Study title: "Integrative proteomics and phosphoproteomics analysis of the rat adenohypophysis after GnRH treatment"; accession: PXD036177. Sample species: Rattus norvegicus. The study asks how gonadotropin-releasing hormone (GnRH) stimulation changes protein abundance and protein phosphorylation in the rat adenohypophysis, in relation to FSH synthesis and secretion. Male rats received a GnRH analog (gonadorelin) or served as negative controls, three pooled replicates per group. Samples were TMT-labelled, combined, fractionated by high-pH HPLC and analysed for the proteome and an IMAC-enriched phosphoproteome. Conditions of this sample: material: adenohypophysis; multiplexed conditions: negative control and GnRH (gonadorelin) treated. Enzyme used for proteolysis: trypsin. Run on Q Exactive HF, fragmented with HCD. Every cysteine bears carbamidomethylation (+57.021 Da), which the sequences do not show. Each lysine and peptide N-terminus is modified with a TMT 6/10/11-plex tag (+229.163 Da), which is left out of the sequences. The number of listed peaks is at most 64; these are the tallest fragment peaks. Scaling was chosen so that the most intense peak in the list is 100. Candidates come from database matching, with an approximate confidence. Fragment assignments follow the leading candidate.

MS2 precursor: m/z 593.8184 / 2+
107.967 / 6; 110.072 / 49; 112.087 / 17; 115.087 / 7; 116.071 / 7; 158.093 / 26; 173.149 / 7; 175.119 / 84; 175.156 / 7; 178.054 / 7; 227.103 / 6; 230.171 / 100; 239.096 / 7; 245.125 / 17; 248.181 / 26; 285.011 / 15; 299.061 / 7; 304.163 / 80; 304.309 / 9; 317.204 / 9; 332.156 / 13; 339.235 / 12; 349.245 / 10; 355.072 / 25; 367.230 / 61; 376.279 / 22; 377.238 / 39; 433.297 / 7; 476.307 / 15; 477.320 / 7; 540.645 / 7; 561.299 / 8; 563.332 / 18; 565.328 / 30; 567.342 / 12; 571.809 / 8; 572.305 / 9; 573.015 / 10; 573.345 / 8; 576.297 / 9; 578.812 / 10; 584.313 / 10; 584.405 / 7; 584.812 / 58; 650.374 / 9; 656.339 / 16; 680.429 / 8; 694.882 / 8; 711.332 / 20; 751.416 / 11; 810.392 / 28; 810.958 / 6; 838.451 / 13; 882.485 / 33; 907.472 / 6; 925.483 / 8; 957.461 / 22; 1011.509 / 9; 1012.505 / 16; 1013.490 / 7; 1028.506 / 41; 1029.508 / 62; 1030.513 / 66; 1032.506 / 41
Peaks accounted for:
175.119	y(1) +R
711.332	y(7)
810.392	y(8) +V
377.238	b(1) +F
476.307	b(2) +V
563.332	b(3) +S
650.374	b(4) +S
751.416	b(5) +T
838.451	b(6) +S
925.483	b(7) +S
1012.505	b(8) +S
158.093	y(1)-NH3
245.125	y(2)-NH3
332.156	y(3)-NH3
907.472	b(7)-H2O
349.245	a(1)
584.812	parent-H2O^2
112.087	imm R-NH3
230.171	tag ion
Candidate: FVSSTSSSR
Confidence in the match: 0.99
Elemental formula: C47[13C]4H84N13[15N]O18
Monoisotopic mass: 1185.6193 Da
Explained intensity: 38%
Bond coverage: 8 of 8
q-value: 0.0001
From protein: Keratin, type II cytoskeletal 75 (Krt75, Q6IG05)
Organism: Rattus norvegicus